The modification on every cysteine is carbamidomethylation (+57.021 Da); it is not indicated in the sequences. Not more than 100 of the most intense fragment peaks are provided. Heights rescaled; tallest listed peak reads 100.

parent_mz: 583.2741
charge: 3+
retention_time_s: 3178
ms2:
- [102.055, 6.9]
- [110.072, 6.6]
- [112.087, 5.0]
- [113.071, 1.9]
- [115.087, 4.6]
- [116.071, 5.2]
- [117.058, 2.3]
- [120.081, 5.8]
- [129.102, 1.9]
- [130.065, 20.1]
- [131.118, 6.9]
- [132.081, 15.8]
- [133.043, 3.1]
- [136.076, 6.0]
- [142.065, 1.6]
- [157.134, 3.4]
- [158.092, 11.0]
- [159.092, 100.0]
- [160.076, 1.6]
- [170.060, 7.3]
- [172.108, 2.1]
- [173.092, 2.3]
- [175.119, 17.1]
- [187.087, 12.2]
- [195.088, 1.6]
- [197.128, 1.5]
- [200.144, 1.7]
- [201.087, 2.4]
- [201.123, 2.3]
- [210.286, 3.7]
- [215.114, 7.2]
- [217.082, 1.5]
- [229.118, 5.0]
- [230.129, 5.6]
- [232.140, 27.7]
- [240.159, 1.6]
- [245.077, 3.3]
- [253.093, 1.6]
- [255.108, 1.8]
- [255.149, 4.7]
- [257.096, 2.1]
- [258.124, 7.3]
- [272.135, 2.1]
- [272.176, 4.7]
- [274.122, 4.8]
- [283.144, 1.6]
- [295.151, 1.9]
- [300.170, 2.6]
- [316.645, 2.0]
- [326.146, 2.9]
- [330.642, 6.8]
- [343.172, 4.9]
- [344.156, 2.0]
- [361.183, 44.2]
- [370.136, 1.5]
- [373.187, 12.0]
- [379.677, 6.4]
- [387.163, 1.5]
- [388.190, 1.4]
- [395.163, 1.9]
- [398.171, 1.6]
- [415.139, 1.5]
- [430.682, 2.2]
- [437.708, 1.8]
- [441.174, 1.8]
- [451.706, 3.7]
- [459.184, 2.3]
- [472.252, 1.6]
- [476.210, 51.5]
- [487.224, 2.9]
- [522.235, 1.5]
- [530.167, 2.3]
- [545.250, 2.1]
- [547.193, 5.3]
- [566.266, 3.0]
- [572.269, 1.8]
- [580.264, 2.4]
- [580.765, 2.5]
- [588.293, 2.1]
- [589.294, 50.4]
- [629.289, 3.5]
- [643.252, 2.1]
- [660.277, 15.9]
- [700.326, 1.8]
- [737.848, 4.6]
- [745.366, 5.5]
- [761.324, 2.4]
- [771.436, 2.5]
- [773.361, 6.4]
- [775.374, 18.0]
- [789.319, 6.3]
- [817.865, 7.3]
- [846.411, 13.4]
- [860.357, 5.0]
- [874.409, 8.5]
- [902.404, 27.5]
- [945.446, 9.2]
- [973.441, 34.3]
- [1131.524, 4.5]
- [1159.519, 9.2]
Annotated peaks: 102.06 -> imm. E, 112.09 -> imm. R-NH3, 133.04 -> imm. C(cam), 158.09 -> y1-NH3, 159.09 -> imm. W, 173.09 -> internal EA-CO, 175.12 -> y1, 201.09 -> internal EA, 201.12 -> internal DI-CO, 215.11 -> y2-NH3, 217.08 -> internal DE-CO, 229.12 -> internal DI, 230.13 -> internal AW-CO, 232.14 -> y2, 245.08 -> internal DE, 258.12 -> internal AW, 272.14 -> internal DR, 272.18 -> internal WL-CO, 274.12 -> b2, 295.15 -> y5++, 300.17 -> internal WL, 330.64 -> b5++, 343.17 -> y3-H2O, 344.16 -> y3-NH3, 361.18 -> y3, 379.68 -> y6-NH3++, 387.16 -> internal DRD, 388.19 -> y6++, 451.71 -> b7++, 459.18 -> y4-NH3, 476.21 -> y4, 487.22 -> b8++, 545.25 -> b4, 547.19 -> internal CDRD, 572.27 -> y5-NH3, 580.26 -> b9++, 580.77 -> b9++ isotope, 589.29 -> y5, 643.25 -> b5-NH3, 660.28 -> b5, 737.85 -> y12++, 745.37 -> a6, 773.36 -> b6, 775.37 -> y6, 817.87 -> y13++, 846.41 -> y7, 874.41 -> prec++, 902.40 -> b7, 945.45 -> a8, 973.44 -> b8, 1131.52 -> a9, 1159.52 -> b9
Candidate: LCDRDIEAWLDEGR 0.99
Modified residues: only the fixed ones; Molecular formula: C73H114N22O26S; Error: +0.5 ppm; Matched intensity: 76%; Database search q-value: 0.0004; Precursor neutral mass: 1746.800 Da; Stretches of unproven order: D3-R4

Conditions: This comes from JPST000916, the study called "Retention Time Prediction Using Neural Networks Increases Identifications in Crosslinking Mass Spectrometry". Taxonomy: Escherichia coli. E. coli K-12 lysate SEC-fractionated, crosslinked with DSS, pooled, reduced/alkylated, LysC/trypsin digested, SCX and hSAX fractionated; nano-RP C18 50 cm LC, Q Exactive HF (or Fusion Lumos), top10 stepped-HCD, precursors z=3-6. The protease here was trypsin.